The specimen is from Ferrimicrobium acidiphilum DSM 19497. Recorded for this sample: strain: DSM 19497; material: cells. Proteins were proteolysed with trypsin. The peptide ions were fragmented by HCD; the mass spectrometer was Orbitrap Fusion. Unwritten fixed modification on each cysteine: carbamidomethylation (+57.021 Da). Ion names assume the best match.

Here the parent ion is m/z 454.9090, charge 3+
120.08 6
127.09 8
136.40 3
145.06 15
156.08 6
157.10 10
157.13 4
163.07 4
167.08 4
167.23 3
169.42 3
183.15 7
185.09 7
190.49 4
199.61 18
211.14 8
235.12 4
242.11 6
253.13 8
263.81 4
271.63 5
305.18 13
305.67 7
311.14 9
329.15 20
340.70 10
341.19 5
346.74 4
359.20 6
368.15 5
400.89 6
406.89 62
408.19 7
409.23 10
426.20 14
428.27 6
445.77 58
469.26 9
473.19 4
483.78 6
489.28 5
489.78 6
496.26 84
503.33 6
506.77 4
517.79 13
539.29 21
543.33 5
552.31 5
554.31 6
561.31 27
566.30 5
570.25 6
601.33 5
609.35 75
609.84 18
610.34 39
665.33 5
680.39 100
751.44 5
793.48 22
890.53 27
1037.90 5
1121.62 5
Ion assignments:
mz,ion
156.08,y1 +H
253.13,y2 +P
409.23,y3 +R
496.26,y4 +S
609.35,y5 +L
305.18,y5(2+)
680.39,y6 +A
340.70,y6(2+)
793.48,y7 +L
890.53,y8 +P
445.77,y8(2+)
489.28,y9(2+) +S
517.79,y10(2+) +G
1121.62,y11 +S
561.31,y11(2+)
609.84,y12(2+) +P
406.89,y12(3+)
145.06,b2 +SG
242.11,b3 +P
329.15,b4 +S
473.19,b6 +GS
570.25,b7 +P
311.14,b4-18
368.15,b5-18
665.33,b8-18
157.10,internal PS-28
167.08,internal PS-18
183.15,internal PL-28
185.09,internal PS
211.14,internal PL
341.19,internal SRP
426.20,internal PSGSP
428.27,internal ALSR
539.29,internal PSGSPL
489.78,y9(2+) isotope
Candidates: {"SGPSGSPLALSRPH": "99%"}
Elemental formula: C58H95N19O19; Calculated monoisotopic mass: 1361.7052 Da; Error: +0.0 ppm; Explained intensity: 78%; Bond coverage: 12 of 13; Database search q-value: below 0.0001; Taxon: Ferrimicrobium acidiphilum; Peptide ends: one end was not made by the enzyme; Order not fixed by the main ion series: S1-G2